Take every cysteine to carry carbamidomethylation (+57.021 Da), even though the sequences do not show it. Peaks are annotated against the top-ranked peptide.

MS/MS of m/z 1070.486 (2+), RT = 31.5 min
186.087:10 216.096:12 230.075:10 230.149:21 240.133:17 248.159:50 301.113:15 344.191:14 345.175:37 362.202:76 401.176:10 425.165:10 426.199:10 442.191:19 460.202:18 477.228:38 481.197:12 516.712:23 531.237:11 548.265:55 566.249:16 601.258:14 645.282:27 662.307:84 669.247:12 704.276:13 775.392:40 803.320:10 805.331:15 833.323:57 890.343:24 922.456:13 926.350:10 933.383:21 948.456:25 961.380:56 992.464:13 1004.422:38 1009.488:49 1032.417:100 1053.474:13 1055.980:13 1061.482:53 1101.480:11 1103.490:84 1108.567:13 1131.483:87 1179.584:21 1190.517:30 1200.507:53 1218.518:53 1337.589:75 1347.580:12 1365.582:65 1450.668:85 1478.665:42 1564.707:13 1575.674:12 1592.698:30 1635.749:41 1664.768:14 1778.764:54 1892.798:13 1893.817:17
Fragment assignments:
mz,ion
186.087,internal NA
216.096,internal NT
230.075,internal DN
230.149,y2-18
248.159,y2
301.113,internal NAD
344.191,y3-18
345.175,y3-17
362.202,y3
401.176,b3
460.202,y4-17
477.228,y4
516.712,b10(2+)
531.237,y5-17
548.265,y5
566.249,b11(2+)
645.282,y6-17
662.307,y6
704.276,b6
775.392,y7
805.331,a7
833.323,b7
890.343,b8
922.456,y8
933.383,a9
948.456,y18(2+)
961.380,b9
992.464,y9-17
1004.422,a10
1009.488,y9
1032.417,b10
1061.482,precursor-18(2+)
1103.490,a11
1108.567,y10
1131.483,b11
1179.584,y11
1190.517,a12
1200.507,b12-18
1218.518,b12
1337.589,a13
1347.580,b13-18
1365.582,b13
1450.668,a14
1478.665,b14
1564.707,a15
1575.674,b15-17
1592.698,b15
1778.764,b17
1892.798,b18
1893.817,b18+i
Rank 1: [Acetyl]-SDRESSEGAAVSFINADNTK (0.80)
Neutral mass: 2138.957 Da

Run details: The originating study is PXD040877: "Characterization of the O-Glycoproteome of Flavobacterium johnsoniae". Sample species: Flavobacterium johnsoniae UW101. Conditions of this sample: strain: UW101; material: soluble fraction; extract: SDS-PAGE gel bands, trypsin digest. Digest: trypsin. The instrument used was Orbitrap Fusion Lumos.